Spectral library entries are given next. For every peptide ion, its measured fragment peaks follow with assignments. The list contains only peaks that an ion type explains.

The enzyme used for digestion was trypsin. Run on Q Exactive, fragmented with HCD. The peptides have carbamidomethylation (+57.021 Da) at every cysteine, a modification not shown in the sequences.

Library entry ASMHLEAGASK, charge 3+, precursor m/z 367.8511
84.05 Th / 11.0 immonium E-H2O
84.08 Th / 82.9 immonium K-NH3
86.10 Th / 100.0 immonium L/I
101.07 Th / 18.3 int(AG-CO)
102.06 Th / 8.5 immonium E
104.05 Th / 12.7 immonium M
110.07 Th / 54.0 immonium H
129.07 Th / 6.4 int(AG)
129.10 Th / 49.9 y1-H2O+
130.09 Th / 17.8 y1-NH3+
131.08 Th / 20.6 a2+
147.11 Th / 27.7 y1+
159.08 Th / 15.6 b2+
216.13 Th / 6.4 y2-H2O+
234.15 Th / 23.4 y2+
251.15 Th / 6.6 int(HL)
269.11 Th / 22.3 int(MH)
338.13 Th / 10.1 int(SMH-H2O)
356.14 Th / 17.4 int(SMH)
362.21 Th / 13.6 y4+
406.72 Th / 70.5 y8++
433.24 Th / 16.8 y5+
451.23 Th / 13.2 int(HLEA)
472.24 Th / 15.4 y9++
515.75 Th / 30.6 y10++
562.28 Th / 14.6 y6+
675.37 Th / 42.0 y7+
812.43 Th / 15.2 y8+
Confidence: confident

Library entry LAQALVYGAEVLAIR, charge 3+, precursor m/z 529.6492
129.07 Th / 9.8 int(GA)
136.08 Th / 84.8 immonium Y
157.13 Th / 22.4 a2+
175.12 Th / 35.1 y1+
185.13 Th / 20.6 b2+
185.16 Th / 9.3 int(LV-CO)
200.10 Th / 8.3 int(AQ)
201.09 Th / 12.6 int(AE)
201.12 Th / 7.6 int(EV-CO)
213.16 Th / 5.8 int(LV)
221.09 Th / 12.8 int(YG)
229.12 Th / 7.3 int(EV)
236.67 Th / 9.0 y4++
258.11 Th / 8.7 int(GAE)
271.14 Th / 7.9 int(AQA)
271.18 Th / 5.3 y2-NH3+
284.20 Th / 11.4 int(ALV)
286.20 Th / 4.3 y5++
288.20 Th / 22.1 y2+
292.13 Th / 6.2 int(YGA)
313.19 Th / 21.7 b3+
356.23 Th / 5.4 a4+
359.24 Th / 69.2 y3+
384.22 Th / 18.5 b4+
397.28 Th / 5.2 int(VLAI)
412.26 Th / 4.4 int(QALV)
421.17 Th / 6.5 int(YGAE)
455.30 Th / 4.6 y4-NH3+
469.32 Th / 8.1 a5+
472.32 Th / 100.0 y4+
497.31 Th / 24.6 b5+
571.39 Th / 75.4 y5+
596.38 Th / 31.4 b6+
682.43 Th / 7.0 y6-H2O+
700.44 Th / 52.6 y6+
759.45 Th / 6.9 b7+
771.47 Th / 18.8 y7+
816.46 Th / 10.8 b8+
828.49 Th / 57.7 y8+
887.50 Th / 8.2 b9+
991.56 Th / 24.4 y9+
1016.54 Th / 10.5 b10+
Confidence: confident

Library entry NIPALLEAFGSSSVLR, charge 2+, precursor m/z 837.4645
120.08 Th / 24.7 immonium F
141.10 Th / 19.4 int(PA-CO)
169.10 Th / 50.9 int(PA)
175.12 Th / 26.6 y1+
200.14 Th / 100.0 a2+
215.14 Th / 12.3 int(LE-CO)
227.18 Th / 8.6 int(LL)
228.13 Th / 29.8 b2+
243.13 Th / 8.0 int(LE)
282.18 Th / 75.8 int(IPA)
288.20 Th / 7.0 y2+
325.19 Th / 7.4 b3+
395.27 Th / 27.3 int(IPAL)
396.22 Th / 8.6 b4+
509.31 Th / 13.0 b5+
524.31 Th / 25.5 int(PALLE)
561.34 Th / 11.1 y5+
595.34 Th / 22.7 int(PALLEA)
648.37 Th / 17.0 y6+
705.39 Th / 69.2 y7+
714.90 Th / 7.1 y14-H2O++
723.90 Th / 85.3 y14++
852.46 Th / 68.0 y8+
923.50 Th / 69.1 y9+
1052.54 Th / 87.4 y10+
1165.62 Th / 57.3 y11+
1278.71 Th / 24.3 y12+
1349.75 Th / 11.7 y13+
1446.80 Th / 78.2 y14+
Confidence: confident

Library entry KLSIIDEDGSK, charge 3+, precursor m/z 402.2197
84.05 Th / 4.3 immonium E-H2O
84.08 Th / 38.9 immonium K-NH3
86.10 Th / 100.0 immonium L/I
88.04 Th / 5.1 immonium D
101.11 Th / 2.1 a1+
102.06 Th / 7.0 immonium E
129.10 Th / 15.5 y1-H2O+
130.09 Th / 4.1 y1-NH3+
147.11 Th / 8.8 y1+
173.13 Th / 2.7 int(LS-CO)
201.12 Th / 4.0 int(LS)
214.19 Th / 2.1 a2+
216.14 Th / 2.0 y2-H2O+
217.08 Th / 3.7 int(DE-CO)
224.18 Th / 1.6 b2-H2O+
225.16 Th / 2.5 b2-NH3+
227.07 Th / 1.5 int(DE-H2O)
229.12 Th / 3.6 int(ID)
234.15 Th / 6.8 y2+
242.19 Th / 4.5 b2+
245.08 Th / 5.2 int(DE)
273.16 Th / 1.6 y3-H2O+
291.17 Th / 17.9 y3+
329.22 Th / 2.5 b3+
388.18 Th / 2.0 y4-H2O+
406.19 Th / 15.6 y4+
414.31 Th / 11.4 a4+
424.29 Th / 5.7 b4-H2O+
425.28 Th / 2.0 b4-NH3+
442.30 Th / 41.3 b4+
517.23 Th / 6.5 y5-H2O+
527.39 Th / 1.8 a5+
535.24 Th / 13.1 y5+
555.39 Th / 3.1 b5+
632.25 Th / 5.6 y6-H2O+
650.26 Th / 45.8 y6+
670.41 Th / 3.8 b6+
763.35 Th / 2.7 y7+
Confidence: confident

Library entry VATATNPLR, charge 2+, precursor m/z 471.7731
70.07 Th / 19.3 immonium P
72.08 Th / 100.0 immonium V
74.06 Th / 8.6 immonium T
86.10 Th / 40.3 immonium L/I
143.12 Th / 53.1 a2+
145.10 Th / 13.4 int(AT-CO)
171.11 Th / 54.1 b2+
173.09 Th / 15.6 int(AT)
175.12 Th / 19.4 y1+
254.15 Th / 6.8 b3-H2O+
272.16 Th / 7.5 b3+
325.19 Th / 6.6 b4-H2O+
377.71 Th / 31.6 y7-H2O++
385.26 Th / 20.6 y3+
413.23 Th / 38.0 y8-H2O++
462.77 Th / 16.0 precursor-H2O++
499.30 Th / 17.9 y4+
600.35 Th / 42.1 y5+
671.38 Th / 25.4 y6+
772.43 Th / 64.8 y7+
825.45 Th / 5.4 y8-H2O+
843.47 Th / 16.1 y8+
Confidence: confident

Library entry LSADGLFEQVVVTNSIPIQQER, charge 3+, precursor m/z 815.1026
175.12 Th / 4.5 y1+
183.11 Th / 2.2 b2-H2O+
201.12 Th / 4.0 b2+
216.10 Th / 2.9 int(TN)
230.11 Th / 25.9 int(EQ-CO)
254.15 Th / 2.4 b3-H2O+
258.11 Th / 3.5 int(EQ)
285.12 Th / 7.4 int(TNS-H2O)
286.14 Th / 2.9 int(DGL)
303.13 Th / 2.8 int(TNS)
385.71 Th / 14.5 y6++
387.19 Th / 2.5 b4+
426.20 Th / 3.4 b5-H2O+
432.22 Th / 2.2 y3+
539.28 Th / 2.4 b6-H2O+
557.29 Th / 3.7 b6+
560.28 Th / 6.9 y4+
673.37 Th / 3.2 y5+
753.39 Th / 2.5 y6-NH3+
770.42 Th / 100.0 y6+
833.40 Th / 2.6 b8+
883.50 Th / 6.6 y7+
961.46 Th / 5.3 b9+
970.53 Th / 6.6 y8+
1042.52 Th / 3.1 b10-H2O+
1043.53 Th / 3.2 b10-H2O+ isotope
1060.53 Th / 11.3 b10+
1084.57 Th / 5.3 y9+
1141.59 Th / 2.2 b11-H2O+
1159.60 Th / 7.6 b11+
1168.60 Th / 3.1 y10-NH3+
1185.62 Th / 6.8 y10+
1258.67 Th / 4.7 b12+
1284.69 Th / 3.8 y11+
Confidence: confident